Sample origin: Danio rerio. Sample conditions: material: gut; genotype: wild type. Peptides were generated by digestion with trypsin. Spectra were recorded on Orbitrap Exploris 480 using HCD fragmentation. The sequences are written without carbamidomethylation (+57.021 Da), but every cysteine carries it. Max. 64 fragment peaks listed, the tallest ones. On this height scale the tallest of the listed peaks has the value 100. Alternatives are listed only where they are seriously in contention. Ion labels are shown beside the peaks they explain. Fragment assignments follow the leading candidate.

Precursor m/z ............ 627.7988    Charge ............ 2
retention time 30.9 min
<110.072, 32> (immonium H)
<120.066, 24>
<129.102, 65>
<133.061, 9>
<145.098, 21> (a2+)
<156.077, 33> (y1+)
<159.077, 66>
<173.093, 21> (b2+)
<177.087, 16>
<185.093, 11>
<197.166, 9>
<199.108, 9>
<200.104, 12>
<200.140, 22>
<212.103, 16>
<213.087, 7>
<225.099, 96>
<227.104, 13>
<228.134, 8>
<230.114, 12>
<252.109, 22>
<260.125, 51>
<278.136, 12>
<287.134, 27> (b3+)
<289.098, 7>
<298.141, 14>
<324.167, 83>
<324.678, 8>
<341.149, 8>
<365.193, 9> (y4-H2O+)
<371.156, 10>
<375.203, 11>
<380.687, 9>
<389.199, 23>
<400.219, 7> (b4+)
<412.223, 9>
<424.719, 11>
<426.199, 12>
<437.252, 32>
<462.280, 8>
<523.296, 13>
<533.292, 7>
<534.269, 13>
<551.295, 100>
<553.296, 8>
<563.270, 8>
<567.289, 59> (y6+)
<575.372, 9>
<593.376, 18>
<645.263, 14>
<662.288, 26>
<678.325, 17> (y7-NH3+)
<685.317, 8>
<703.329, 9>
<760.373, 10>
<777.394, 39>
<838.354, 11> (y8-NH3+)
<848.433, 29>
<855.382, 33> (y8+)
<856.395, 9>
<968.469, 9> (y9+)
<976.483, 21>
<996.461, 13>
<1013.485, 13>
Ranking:
* TANICQPSAGVH (more likely than not, 75%)
* none of these (less likely, 25%)